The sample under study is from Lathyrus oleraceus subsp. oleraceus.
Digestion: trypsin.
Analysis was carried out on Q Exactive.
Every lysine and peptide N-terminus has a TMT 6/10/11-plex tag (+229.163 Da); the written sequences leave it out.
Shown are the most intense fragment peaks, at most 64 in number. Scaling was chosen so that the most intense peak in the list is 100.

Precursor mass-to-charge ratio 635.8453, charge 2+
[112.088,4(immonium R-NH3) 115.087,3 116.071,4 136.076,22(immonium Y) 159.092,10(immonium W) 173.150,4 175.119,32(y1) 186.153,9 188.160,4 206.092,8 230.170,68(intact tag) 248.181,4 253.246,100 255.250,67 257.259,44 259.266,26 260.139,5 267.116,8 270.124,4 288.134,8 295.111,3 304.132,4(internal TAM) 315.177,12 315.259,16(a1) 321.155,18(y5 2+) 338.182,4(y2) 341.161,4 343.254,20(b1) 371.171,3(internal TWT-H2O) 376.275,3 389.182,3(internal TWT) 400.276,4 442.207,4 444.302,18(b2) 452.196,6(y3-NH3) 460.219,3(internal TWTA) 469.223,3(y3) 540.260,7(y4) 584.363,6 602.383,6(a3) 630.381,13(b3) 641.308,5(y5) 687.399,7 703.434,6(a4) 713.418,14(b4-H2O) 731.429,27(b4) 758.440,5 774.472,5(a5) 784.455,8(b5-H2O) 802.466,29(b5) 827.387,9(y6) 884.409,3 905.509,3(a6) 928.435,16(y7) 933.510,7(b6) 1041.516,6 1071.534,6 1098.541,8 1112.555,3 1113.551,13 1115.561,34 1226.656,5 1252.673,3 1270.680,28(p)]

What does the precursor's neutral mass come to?
1269.676 Da, found by subtracting 1.00728 from the m/z and multiplying the difference by 2.

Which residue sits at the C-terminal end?
The residue is arginine (R).

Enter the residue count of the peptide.
Its length is 8 residues.

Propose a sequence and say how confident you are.
LTWTAMYR
Conf.: 0.99